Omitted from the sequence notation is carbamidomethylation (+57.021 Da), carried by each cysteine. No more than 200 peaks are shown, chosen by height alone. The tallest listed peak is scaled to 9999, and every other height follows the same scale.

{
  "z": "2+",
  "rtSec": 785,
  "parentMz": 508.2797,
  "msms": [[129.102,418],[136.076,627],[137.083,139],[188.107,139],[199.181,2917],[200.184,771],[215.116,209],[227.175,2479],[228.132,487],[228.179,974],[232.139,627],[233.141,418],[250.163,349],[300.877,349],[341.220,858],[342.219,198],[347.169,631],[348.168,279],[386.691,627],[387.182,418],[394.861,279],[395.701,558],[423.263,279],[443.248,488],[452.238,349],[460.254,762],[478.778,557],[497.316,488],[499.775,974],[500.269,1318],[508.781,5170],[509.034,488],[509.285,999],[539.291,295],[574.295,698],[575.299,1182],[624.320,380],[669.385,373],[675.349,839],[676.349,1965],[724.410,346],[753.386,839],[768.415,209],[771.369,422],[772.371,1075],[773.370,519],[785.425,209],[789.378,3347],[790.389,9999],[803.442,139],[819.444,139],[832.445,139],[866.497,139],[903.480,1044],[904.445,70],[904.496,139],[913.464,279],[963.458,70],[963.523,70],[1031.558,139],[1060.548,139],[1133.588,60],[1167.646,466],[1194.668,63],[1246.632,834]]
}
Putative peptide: LLNTNIDGR (prob. 99%)
Mods: none | Elemental formula: C42H74N14O15 | Theoretical neutral mass: 1014.5458 Da | Explained intensity: 35% | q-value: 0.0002 | Measured neutral mass: 1014.545 Da | Order not fixed by the main ion series: G8-R9
Ion assignments:
a2	199.181
a2 13C	200.184
y2-NH3	215.116
b2	227.175
b2 13C	228.179
y2	232.139
b3	341.220
y3	347.169
y4	460.254
p-NH3++	499.775
b5-NH3	539.291
y5	574.295
b6	669.385
y6	675.349
y7-H2O	771.369
y7-NH3	772.371
y7-NH3 13C	773.370
y7	789.378

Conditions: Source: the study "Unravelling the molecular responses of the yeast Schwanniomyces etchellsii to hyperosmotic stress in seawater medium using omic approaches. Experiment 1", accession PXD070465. The sample: organism: Schwanniomyces etchellsii; strain: CECT 11406; material: yeast cells. Enzyme: trypsin. The instrument used was TripleTOF 6600+.